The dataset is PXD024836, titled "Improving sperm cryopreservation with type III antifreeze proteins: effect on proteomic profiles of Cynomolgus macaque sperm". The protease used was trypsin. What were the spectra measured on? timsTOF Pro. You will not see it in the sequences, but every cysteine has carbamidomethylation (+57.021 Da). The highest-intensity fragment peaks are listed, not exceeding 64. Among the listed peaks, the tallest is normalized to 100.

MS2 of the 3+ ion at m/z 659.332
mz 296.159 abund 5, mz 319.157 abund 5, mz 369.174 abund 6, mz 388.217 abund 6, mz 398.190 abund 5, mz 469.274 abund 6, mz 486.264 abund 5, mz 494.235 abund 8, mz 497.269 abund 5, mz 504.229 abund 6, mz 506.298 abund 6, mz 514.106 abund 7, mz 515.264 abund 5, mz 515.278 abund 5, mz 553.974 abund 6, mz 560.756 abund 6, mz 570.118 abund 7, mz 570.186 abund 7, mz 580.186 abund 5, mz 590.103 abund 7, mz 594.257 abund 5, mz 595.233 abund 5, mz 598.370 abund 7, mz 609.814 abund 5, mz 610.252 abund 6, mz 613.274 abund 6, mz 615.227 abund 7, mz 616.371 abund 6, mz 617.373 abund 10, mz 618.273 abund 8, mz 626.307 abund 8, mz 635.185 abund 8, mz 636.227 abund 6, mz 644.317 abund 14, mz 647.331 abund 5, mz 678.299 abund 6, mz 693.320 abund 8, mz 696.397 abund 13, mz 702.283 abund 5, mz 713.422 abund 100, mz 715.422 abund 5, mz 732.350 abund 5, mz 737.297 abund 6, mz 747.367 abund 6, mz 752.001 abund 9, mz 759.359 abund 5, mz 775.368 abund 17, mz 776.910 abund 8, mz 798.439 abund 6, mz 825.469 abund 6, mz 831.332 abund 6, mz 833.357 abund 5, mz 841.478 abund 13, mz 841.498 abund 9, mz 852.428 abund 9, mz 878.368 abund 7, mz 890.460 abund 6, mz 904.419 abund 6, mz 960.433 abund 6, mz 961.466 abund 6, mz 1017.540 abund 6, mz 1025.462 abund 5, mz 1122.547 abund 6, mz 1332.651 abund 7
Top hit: SGLTGVEMQTMQPLTNLR
P(correct): 0.90
Runners-up: none
Formula: C82H142N24O28S2 | Intensity explained: 38% | Cleavages seen: 6 of 17 | Order not fixed by the main ion series: S1-V6, Q9-M11, L14-R18
Labelled peaks:
y6	713.422
b8	775.368
b7	644.317
y6-NH3	696.397
y7	841.498
b7-H2O	626.307
y11	1332.651
y5-H2O	598.370
y5	616.371
a8	747.367
b6-H2O	497.269
y4-NH3	486.264
b6	515.278